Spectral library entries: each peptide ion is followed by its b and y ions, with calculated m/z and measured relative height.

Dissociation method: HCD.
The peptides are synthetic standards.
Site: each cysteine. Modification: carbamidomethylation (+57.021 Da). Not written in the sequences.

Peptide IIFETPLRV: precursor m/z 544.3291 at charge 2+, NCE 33
227.175 340 b2
374.244 20 b3
484.324 190 y4
585.372 310 y5
714.414 240 y6
861.483 999 y7
974.567 90 y8

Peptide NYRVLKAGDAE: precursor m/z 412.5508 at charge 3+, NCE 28
148.060 999 y1
217.611 23 b3++
219.098 105 y2
278.114 35 b2
387.735 46 b6++
423.253 128 b7++
434.215 139 b3
451.764 267 b8++
479.769 221 y9++
509.277 511 b9++
533.283 128 b4
544.796 151 b10++
561.301 267 y10++
590.278 81 y6
646.367 407 b5
703.362 23 y7
774.462 93 b6
845.499 35 b7
902.521 58 b8

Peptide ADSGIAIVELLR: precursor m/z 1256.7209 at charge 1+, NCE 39
175.119 999 y1
187.071 70 b2
274.103 60 b3
288.203 140 y2
331.125 430 b4
401.287 500 y3
444.209 629 b5
515.246 789 b6
530.330 110 y4
628.330 240 b7
629.398 90 y5
727.398 90 b8
742.482 70 y6
813.519 70 y7
856.441 50 b9
926.603 20 y8
969.525 10 b10
983.625 60 y9
1070.657 879 y10
1185.684 20 y11

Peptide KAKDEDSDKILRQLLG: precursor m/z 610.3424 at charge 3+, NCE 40
189.123 250 y2
200.139 357 b2
328.234 107 b3
443.261 71 b4
509.246 36 b9++
572.304 71 b5
586.367 321 y5
687.331 143 b6
699.451 999 y6
764.410 107 b13++
774.363 36 b7
812.535 642 y7
820.952 36 b14++
889.390 250 b8
940.630 214 y8
1017.485 36 b9
1055.657 71 y9
1142.689 107 y10
1257.716 36 y11

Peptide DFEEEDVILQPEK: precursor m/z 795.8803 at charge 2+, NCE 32
147.113 110 y1
263.103 350 b2
276.155 70 y2
373.208 999 y3
392.145 160 b3
501.267 110 y4
521.188 70 b4
614.351 180 y5
650.230 50 b5
727.435 210 y6
765.257 90 b6
826.503 90 y7
864.326 80 b7
941.530 140 y8
977.410 20 b8
1070.573 130 y9
1090.494 20 b9
1199.615 120 y10
1328.658 50 y11

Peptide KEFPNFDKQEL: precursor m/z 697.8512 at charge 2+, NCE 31
132.102 200 y1
405.213 925 b3
517.298 273 y4
567.783 179 b9++
616.309 158 b5
632.304 683 b10++
763.377 263 b6
878.404 441 b7
990.489 999 y8
1006.499 568 b8
1137.557 389 y9

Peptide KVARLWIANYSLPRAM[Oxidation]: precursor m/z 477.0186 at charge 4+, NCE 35
166.053 60 y1
237.090 20 y2
245.626 210 y4++
302.168 10 y5++
377.740 30 b6++
393.191 30 y3
434.282 80 b7++
455.309 10 b4
469.800 110 b8++
490.244 999 y4
526.822 290 b9++
603.328 100 y5
608.353 70 b10++
651.870 30 b11++
690.360 40 y6
754.472 20 b6
867.556 20 b7
938.593 30 b8
1052.636 40 b9

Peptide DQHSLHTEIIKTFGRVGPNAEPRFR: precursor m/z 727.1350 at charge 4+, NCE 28
175.119 285 y1
244.093 143 b2
288.174 500 y4++
381.152 357 b3
468.184 143 b4
474.712 143 b8++
531.254 143 b9++
577.985 71 y15+++
587.796 71 b10++
615.680 71 y16+++
653.374 143 y17+++
678.368 71 y12++
696.388 143 y18+++
704.384 143 y5
730.071 428 y19+++
751.902 143 y13++
775.757 785 y20+++
802.426 285 y14++
813.452 428 y21+++
842.463 999 y22+++
866.474 285 y15++
882.463 143 b15++
888.149 214 y23+++
923.016 143 y16++
1166.096 143 b21++
1174.585 143 b10

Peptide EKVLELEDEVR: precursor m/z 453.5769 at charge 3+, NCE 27
175.119 210 y1
258.145 60 b2
259.632 20 y4++
274.187 320 y2
324.153 10 y5++
357.213 20 b3
380.695 40 y6++
403.230 270 y3
470.297 50 b4
518.257 999 y4
599.340 200 b5
647.299 749 y5
712.424 60 b6
760.384 150 y6
889.426 20 y7

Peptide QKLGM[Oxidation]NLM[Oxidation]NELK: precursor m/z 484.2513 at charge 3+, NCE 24
147.113 220 y1
257.161 20 b2
260.197 240 y2
325.663 50 y5++
344.676 30 b6++
370.245 20 b3
382.205 190 y6++
389.239 40 y3
401.218 50 b7++
439.226 60 y7++
474.736 30 b8++
503.282 390 y4
512.744 40 y8++
531.757 20 b9++
541.254 60 y9++
574.302 50 b5
596.278 80 b10++
597.797 170 y10++
650.318 999 y5
652.820 30 b11++
661.844 150 y11++
688.345 90 b6
763.402 150 y6
877.445 100 y7
1081.502 20 y9